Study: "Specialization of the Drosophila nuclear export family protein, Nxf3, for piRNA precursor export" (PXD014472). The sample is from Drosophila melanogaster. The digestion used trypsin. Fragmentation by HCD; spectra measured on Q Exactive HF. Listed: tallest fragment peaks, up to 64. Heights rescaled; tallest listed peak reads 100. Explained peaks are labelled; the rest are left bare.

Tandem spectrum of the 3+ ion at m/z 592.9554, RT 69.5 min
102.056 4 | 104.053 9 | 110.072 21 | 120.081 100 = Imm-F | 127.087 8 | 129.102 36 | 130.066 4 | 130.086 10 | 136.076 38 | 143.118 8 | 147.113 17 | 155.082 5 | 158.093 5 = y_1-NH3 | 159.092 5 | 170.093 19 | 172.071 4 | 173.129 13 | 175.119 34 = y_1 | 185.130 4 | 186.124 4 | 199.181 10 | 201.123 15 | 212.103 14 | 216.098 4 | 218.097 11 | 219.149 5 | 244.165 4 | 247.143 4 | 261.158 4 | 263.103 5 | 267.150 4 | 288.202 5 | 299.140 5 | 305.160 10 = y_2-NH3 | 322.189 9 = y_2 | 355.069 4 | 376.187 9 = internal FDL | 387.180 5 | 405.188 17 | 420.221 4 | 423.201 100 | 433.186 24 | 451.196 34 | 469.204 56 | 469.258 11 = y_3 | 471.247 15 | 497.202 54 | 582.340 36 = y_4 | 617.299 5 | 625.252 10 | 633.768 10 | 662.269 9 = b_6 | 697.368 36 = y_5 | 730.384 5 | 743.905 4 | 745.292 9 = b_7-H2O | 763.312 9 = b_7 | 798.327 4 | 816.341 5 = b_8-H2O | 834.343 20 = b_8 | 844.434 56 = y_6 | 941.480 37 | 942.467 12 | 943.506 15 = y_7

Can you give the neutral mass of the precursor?
By the relation M = (m/z − 1.00728) × 3, M is 1775.844 Da.

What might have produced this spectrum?
1) SDKTDDTAVFDLFFR, probability 0.99

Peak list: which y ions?
y1, y2, y3, y4, y5, y6 and y7.

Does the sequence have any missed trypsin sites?
1 found, after K3.